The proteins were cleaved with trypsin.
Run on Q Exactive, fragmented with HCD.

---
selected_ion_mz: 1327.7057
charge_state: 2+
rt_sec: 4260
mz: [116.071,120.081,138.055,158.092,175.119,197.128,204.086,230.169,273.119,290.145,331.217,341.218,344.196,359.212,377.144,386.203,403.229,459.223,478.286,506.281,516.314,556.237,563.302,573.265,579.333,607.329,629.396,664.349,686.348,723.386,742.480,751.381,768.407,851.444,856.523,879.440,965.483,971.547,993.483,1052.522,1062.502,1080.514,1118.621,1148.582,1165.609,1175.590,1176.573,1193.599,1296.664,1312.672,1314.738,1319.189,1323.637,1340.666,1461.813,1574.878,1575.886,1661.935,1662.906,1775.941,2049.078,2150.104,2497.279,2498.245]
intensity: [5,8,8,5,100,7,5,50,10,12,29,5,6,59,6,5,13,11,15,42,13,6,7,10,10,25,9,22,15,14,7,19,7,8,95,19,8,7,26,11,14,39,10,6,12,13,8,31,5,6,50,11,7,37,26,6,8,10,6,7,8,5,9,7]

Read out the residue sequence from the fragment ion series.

Precursor m/z = 1327.7057, charge = 2+, neutral mass = 2653.397 Da.

y ions in order from the C-terminus, measured from water plus a proton (19.018):
y1 175.119: +156.101 = R
y2 290.145: +115.026 = D
y3 403.229: +113.084 = L/I
y4 516.314: +113.085 = L/I
y5 629.396: +113.082 = L/I
y6 742.480: +113.084 = L/I
y7 856.523: +114.043 = N
y8 971.547: +115.024 = D
y9 1118.621: +147.074 = F
y11 1314.738: +196.117 = a gap that could be P + V
y12 1461.813: +147.075 = F
y13 1574.878: +113.065 = L/I
From the final y ion to the whole peptide (MH+): 1079.53 = a stretch that the mass alone does not identify

b ladder as read from the N-terminus, with a proton (1.007) as the base:
b1 359.212: +358.205 = E with the terminal +229.16
b2 506.281: +147.069 = F
b3 607.329: +101.048 = T
b4 664.349: +57.020 = G
b5 751.381: +87.032 = S
b6 879.440: +128.059 = Q
b7 993.483: +114.043 = N
b8 1080.514: +87.031 = S
b9 1193.599: +113.085 = L/I
b10 1340.666: +147.067 = F

Sequence with mass gaps: [TMT6plex]-EFTGSQNSLF[196.117 Da]FDNLLLLDR. L stands for leucine or isoleucine, which have the same mass.

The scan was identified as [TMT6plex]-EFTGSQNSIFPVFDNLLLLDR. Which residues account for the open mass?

- PV: calculated 196.121, observed 196.117
The peptide's calculated mass is 2653.395 Da.

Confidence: 99%
Fragment annotation: 120.08 -> imm(F) | 158.09 -> y1-NH3 | 175.12 -> y1 | 197.13 -> int PV | 230.17 -> cleaved tag | 273.12 -> y2-NH3 | 290.15 -> y2 | 331.22 -> a1 | 341.22 -> int NLL | 344.20 -> int FPV | 359.21 -> b1 | 377.14 -> int FDN | 386.20 -> y3-NH3 | 403.23 -> y3 | 459.22 -> int PVFD | 478.29 -> a2 | 506.28 -> b2 | 516.31 -> y4 | 573.27 -> int PVFDN | 579.33 -> a3 | 607.33 -> b3 | 629.40 -> y5 | 664.35 -> b4 | 686.35 -> int PVFDNL | 723.39 -> a5 | 742.48 -> y6 | 751.38 -> b5 | 851.44 -> a6 | 856.52 -> y7 | 879.44 -> b6 | 965.48 -> a7 | 971.55 -> y8 | 993.48 -> b7 | 1052.52 -> a8 | 1062.50 -> b8-H2O | 1080.51 -> b8 | 1118.62 -> y9 | 1165.61 -> a9 | 1175.59 -> b9-H2O | 1176.57 -> b9-NH3 | 1193.60 -> b9 | 1312.67 -> a10 | 1314.74 -> y11 | 1319.19 -> precursor-NH3²⁺ | 1323.64 -> b10-NH3 | 1340.67 -> b10 | 1461.81 -> y12 | 1574.88 -> y13 | 1575.89 -> y13 isotope | 1661.94 -> y14